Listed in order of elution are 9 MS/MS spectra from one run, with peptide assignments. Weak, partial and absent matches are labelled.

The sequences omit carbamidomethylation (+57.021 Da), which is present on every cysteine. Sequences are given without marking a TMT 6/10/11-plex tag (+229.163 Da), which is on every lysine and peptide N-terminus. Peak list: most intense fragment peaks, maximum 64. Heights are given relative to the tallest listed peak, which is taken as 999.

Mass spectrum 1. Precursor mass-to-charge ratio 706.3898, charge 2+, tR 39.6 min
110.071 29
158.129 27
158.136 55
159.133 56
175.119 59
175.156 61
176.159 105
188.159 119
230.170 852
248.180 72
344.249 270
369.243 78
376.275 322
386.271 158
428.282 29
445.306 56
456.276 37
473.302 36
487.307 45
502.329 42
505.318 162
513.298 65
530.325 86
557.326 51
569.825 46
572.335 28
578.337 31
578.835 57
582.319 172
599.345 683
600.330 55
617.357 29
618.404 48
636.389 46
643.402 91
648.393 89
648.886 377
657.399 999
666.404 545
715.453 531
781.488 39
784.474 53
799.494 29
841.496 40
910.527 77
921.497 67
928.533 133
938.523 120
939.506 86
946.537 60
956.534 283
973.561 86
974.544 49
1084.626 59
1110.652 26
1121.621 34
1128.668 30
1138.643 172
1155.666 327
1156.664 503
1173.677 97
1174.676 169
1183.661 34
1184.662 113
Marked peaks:
376.275 y1 +K
505.318 y2 +E
618.404 y3 +L
715.453 y4 +P
386.271 b1 +R
473.302 b2 +S
530.325 b3 +G
487.307 y2-18
784.474 y5-98
841.496 y6-98
928.533 y7-98
456.276 b2-17
513.298 b3-17
599.345 b4-98
938.523 b7-98
445.306 a2
502.329 a3
657.399 precursor-98^2
230.170 cleaved tag
Sequence: RSGS[Phospho]PLEK, probability 99%
Backbone bonds with an ion: 7 of 7
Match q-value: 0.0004
Source protein: Eukaryotic translation initiation factor 4E transporter (EIF4ENIF1, Q9NRA8)
Neutral mass: 1410.765 Da

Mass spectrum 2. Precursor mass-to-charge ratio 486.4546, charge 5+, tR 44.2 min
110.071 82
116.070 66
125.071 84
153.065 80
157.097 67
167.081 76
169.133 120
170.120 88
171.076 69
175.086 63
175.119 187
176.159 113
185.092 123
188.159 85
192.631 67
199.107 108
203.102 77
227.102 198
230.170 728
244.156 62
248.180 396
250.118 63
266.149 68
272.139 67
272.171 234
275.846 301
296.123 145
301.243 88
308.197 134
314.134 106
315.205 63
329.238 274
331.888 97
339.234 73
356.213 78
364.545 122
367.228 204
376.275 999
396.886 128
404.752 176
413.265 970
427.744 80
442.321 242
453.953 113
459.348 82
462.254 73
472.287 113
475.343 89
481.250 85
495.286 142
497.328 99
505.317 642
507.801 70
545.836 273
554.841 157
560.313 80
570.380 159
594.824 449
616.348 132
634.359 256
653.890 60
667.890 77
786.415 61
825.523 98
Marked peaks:
376.275 y1 +K
505.317 y2 +E
634.359 y3 +E
315.205 b3^2 +RSR
462.254 b5^2 +LT[Phospho]
560.313 b7^2 +PV
244.156 y2-18^2
616.348 y3-18
825.523 b5-98
413.265 b5-98^2
554.841 b8-98^2
594.824 b8-18^2
667.890 b10-98^2
296.123 int. SPE-18
314.134 int. SPE
230.170 cleaved tag
Sequence: RSRLT[Phospho]PVSPESSSTEEK, probability 95%
Backbone bonds with an ion: 6 of 16
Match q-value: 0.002
Source protein: Sequestosome-1 (SQSTM1, Q13501)
Neutral mass: 2427.237 Da

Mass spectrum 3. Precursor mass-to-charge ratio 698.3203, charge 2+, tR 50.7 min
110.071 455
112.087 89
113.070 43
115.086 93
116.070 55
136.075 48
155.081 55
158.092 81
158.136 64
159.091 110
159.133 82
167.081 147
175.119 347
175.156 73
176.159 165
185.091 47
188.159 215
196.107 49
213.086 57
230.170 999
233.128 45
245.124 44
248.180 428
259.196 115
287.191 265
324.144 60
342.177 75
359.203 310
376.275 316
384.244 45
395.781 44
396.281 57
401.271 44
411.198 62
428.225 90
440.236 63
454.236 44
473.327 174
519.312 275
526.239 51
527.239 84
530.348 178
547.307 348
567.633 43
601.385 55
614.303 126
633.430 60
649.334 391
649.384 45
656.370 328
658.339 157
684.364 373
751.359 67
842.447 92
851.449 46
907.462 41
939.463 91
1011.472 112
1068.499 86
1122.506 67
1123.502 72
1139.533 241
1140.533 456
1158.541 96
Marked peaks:
175.119 y1 +R
359.203 y3 +PS
287.191 b1 +G
384.244 b2 +P
547.307 b3 +Y
684.364 b4 +H
158.092 y1-17
245.124 y2-17
342.177 y3-17
428.225 y4-98
614.303 y5-98
751.359 y6-98
1011.472 y8-98
939.463 b6-98
259.196 a1
519.312 a3
656.370 a4
649.334 precursor-98^2
110.071 imm. H
112.087 imm. R-17
136.075 imm. Y
159.091 imm. W
230.170 cleaved tag
Sequence: GPYHWS[Phospho]PSR, probability 90%
Backbone bonds with an ion: 6 of 8
Source protein: Midnolin (MIDN, Q504T8)
Neutral mass: 1394.626 Da

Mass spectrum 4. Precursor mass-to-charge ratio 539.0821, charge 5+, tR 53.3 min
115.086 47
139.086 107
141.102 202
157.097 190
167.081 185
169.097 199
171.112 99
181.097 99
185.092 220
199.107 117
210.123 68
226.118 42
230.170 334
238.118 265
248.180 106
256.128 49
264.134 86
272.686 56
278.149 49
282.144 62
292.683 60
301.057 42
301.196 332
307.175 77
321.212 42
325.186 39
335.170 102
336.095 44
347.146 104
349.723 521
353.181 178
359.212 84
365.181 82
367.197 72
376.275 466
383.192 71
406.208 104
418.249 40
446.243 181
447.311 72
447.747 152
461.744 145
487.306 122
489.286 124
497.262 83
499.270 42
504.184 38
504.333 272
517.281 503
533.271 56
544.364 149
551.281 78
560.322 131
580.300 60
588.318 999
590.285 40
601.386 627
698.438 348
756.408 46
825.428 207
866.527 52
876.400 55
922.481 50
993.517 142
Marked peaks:
376.275 y1 +K
504.333 y2 +Q
601.386 y3 +P
301.196 y3^2
698.438 y4 +P
349.723 y4^2
866.527 y6 +PA
359.212 b1 +E
446.243 b2 +S
517.281 b3 +A
588.318 b4 +A
756.408 b6 +PA
487.306 y2-17
292.683 y3-17^2
499.270 b3-18
825.428 b7-98
922.481 b8-98
993.517 b9-98
418.249 a2
489.286 a3
560.322 a4
141.102 int. AP-28
157.097 int. PS-28
167.081 int. PS-18
169.097 int. AP
171.112 int. PT-28
181.097 int. PT-18
185.092 int. PS
199.107 int. PT
226.118 int. PQ
238.118 int. APS-18
256.128 int. APS
264.134 int. PSP-18
282.144 int. PSP
336.095 int. PAS[Phospho]
353.181 int. PAPS
367.197 int. PTPA
383.192 int. PSPT
504.184 int. PAS[Phospho]PA
551.281 int. PAPSPT
230.170 cleaved tag
Sequence: ESAAPAS[Phospho]PAPSPAPSPTPAPPQK, probability 98%
Backbone bonds with an ion: 10 of 22
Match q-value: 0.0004
Source protein: MAP7 domain-containing protein 1 (MAP7D1, Q3KQU3)
Neutral mass: 2690.374 Da

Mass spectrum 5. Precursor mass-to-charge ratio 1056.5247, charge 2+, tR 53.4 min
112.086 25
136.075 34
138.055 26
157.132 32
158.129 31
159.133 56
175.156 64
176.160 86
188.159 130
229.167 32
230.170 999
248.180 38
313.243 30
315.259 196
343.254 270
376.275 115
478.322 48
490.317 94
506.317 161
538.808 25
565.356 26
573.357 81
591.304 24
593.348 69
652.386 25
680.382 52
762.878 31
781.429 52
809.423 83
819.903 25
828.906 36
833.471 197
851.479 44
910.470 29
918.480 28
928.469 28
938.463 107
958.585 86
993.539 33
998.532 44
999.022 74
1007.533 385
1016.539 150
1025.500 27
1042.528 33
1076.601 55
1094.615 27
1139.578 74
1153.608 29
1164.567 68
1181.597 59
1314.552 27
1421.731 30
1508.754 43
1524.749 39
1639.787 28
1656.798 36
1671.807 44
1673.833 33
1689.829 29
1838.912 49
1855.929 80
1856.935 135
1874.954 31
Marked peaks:
376.275 y1 +K
490.317 y2 +N
343.254 b1 +L
506.317 b2 +Y
593.348 b3 +S
680.382 b4 +S
809.423 b5 +E
938.463 b6 +E
1025.500 b7 +S
1181.597 b8 +R
591.304 b8^2
573.357 y3-98
833.471 y5-98
1076.601 y7-98
538.808 y7-98^2
1421.731 y10-98
1508.754 y11-98
1671.807 y12-98
1164.567 b8-17
1524.749 b11-98
762.878 b11-98^2
819.903 b12-98^2
315.259 a1
478.322 a2
565.356 a3
652.386 a4
781.429 a5
910.470 a6
1153.608 a8
1007.533 precursor-98^2
112.086 imm. R-17
136.075 imm. Y
230.170 cleaved tag
Sequence: LYSSEESRPYT[Phospho]NK, probability 99%
Backbone bonds with an ion: 10 of 12
Source protein: Cyclin-dependent kinase 13 (CDK13, Q14004)
Neutral mass: 2111.035 Da

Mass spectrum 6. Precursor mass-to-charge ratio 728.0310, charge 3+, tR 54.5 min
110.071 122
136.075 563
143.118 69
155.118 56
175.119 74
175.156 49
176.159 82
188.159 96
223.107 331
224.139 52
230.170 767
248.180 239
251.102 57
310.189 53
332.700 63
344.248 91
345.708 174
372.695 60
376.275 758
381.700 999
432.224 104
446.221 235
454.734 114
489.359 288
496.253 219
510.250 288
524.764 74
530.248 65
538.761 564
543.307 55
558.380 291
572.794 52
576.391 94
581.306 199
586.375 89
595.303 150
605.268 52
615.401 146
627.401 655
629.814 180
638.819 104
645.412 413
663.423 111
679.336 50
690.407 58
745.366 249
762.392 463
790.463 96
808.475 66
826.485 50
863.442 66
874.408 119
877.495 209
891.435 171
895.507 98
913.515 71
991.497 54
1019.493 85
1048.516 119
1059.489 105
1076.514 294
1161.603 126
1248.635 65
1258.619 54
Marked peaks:
376.275 y1 +K
489.359 y2 +L
576.391 y3 +S
663.423 y4 +S
826.485 y5 +Y
762.392 b5
381.700 b5^2
891.435 b6 +E
446.221 b6^2
1019.493 b7 +Q
510.250 b7^2
1076.514 b8 +G
538.761 b8^2
595.303 b9^2 +L
558.380 y3-18
645.412 y4-18
808.475 y5-18
895.507 y6-98
543.307 b3-17
745.366 b5-17
372.695 b5-18^2
874.408 b6-17
1059.489 b8-17
530.248 b8-17^2
1258.619 b10-98
629.814 b10-98^2
863.442 a6
991.497 a7
1048.516 a8
223.107 int. YS-28
251.102 int. YS
136.075 imm. Y
230.170 cleaved tag
Sequence: RSSSDEQGLS[Phospho]YSSLK, probability 90%; or RSSSDEQGLSYS[Phospho]SLK, probability 5%
Backbone bonds with an ion: 10 of 14
Source protein: Interleukin-1 receptor accessory protein (IL1RAP, Q9NPH3)
Neutral mass: 2181.071 Da

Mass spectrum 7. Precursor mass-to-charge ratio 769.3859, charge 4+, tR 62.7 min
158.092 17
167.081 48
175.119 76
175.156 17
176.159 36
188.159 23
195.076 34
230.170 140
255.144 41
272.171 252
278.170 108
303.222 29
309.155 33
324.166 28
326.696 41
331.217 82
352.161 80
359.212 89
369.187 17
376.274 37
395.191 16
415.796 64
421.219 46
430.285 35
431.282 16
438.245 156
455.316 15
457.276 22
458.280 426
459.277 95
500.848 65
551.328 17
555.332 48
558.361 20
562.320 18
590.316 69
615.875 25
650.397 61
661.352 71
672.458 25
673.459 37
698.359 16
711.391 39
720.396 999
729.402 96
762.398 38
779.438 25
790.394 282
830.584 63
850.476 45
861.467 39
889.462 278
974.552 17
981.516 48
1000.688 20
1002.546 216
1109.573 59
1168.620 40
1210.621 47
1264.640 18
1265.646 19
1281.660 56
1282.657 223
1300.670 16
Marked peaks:
376.274 y1 +K
830.584 y3 +PK
415.796 y3^2
1000.688 y5 +GL
500.848 y5^2
558.361 y6^2 +D
615.875 y7^2 +D
359.212 b1 +E
458.280 b2 +V
555.332 b3 +P
729.402 y9-17^2
331.217 a1
430.285 a2
395.191 int. PPAE
230.170 cleaved tag
Sequence: EVPPPPAEES[Phospho]EEEDDDGLPKK, probability 90%
Backbone bonds with an ion: 8 of 20
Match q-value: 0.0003
Source protein: Anthrax toxin receptor 1 (ANTXR1, Q9H6X2)
Neutral mass: 3073.514 Da

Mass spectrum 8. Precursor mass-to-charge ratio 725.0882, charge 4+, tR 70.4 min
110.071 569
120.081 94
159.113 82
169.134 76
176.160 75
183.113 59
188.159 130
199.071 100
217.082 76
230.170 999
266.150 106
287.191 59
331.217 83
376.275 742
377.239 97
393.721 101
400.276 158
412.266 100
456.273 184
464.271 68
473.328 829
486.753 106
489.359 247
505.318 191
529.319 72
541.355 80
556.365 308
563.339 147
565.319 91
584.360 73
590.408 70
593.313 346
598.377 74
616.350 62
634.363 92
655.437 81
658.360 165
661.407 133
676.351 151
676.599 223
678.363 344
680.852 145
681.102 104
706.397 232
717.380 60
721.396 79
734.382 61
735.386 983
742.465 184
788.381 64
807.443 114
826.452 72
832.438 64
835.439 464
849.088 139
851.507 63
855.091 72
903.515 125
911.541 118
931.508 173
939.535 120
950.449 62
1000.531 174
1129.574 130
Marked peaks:
376.275 y1 +K
505.318 y2 +E
634.363 y3 +E
721.396 y4 +S
377.239 b1 +F
464.271 b2 +S
593.313 b3 +E
706.397 b4 +L
835.439 b5 +E
486.753 b6^2 +H
616.350 y3-18
950.449 y6-98
565.319 a3
807.443 a5
110.071 imm. H
120.081 imm. F
230.170 cleaved tag
Sequence: FSELEHLDRLS[Phospho]GRS[Phospho]CSEEK, probability 80%; or FSELEHLDRLS[Phospho]GRSCS[Phospho]EEK, probability 10%
Source protein: TGF-beta receptor type-2 (TGFBR2, P37173)
Neutral mass: 2896.324 Da

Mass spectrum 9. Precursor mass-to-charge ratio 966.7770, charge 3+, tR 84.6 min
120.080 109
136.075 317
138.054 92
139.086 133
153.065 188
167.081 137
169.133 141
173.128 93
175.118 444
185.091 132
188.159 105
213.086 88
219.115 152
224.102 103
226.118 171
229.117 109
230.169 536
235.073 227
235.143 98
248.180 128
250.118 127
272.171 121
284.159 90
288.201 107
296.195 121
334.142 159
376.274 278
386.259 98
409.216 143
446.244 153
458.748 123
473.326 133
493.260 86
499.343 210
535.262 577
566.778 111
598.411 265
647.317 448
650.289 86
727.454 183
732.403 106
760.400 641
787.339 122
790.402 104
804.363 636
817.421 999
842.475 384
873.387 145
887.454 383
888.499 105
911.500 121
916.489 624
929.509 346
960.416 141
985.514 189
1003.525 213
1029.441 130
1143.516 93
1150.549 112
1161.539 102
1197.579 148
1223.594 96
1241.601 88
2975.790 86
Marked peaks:
175.118 y1 +R
288.201 y2 +L
535.262 y4 +SC
650.289 y5 +D
804.363 y7 +PG
446.244 b2 +SE
647.317 b5 +SGG
760.400 b6 +L
817.421 b7 +G
916.489 b8 +V
1003.525 b9 +S
1150.549 b10 +M[Oxidation]
787.339 y7-17
873.387 y8-98
960.416 y9-98
985.514 b9-18
732.403 a6
888.499 a8
229.117 int. VE
235.073 int. SM[Oxidation]
334.142 int. VSM[Oxidation]
136.075 imm. Y
230.169 cleaved tag
Sequence: SESGGLGVSM[Oxidation]VEYVLSSS[Phospho]PGDSCLR, probability 95%; or SESGGLGVSM[Oxidation]VEYVLSS[Phospho]SPGDSCLR, probability 5%
Backbone bonds with an ion: 12 of 24
Source protein: Pumilio homolog 1 (PUM1, Q14671)
Neutral mass: 2897.309 Da

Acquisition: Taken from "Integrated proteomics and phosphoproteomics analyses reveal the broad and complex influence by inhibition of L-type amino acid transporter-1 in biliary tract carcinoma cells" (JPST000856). Sample species: Homo sapiens. Recorded for this sample: strain: KKU-100; material: biliary tract cancer cells; extract: IMAC phosphopeptide enrichment. The digestion used trypsin. MS/MS acquired on Q Exactive.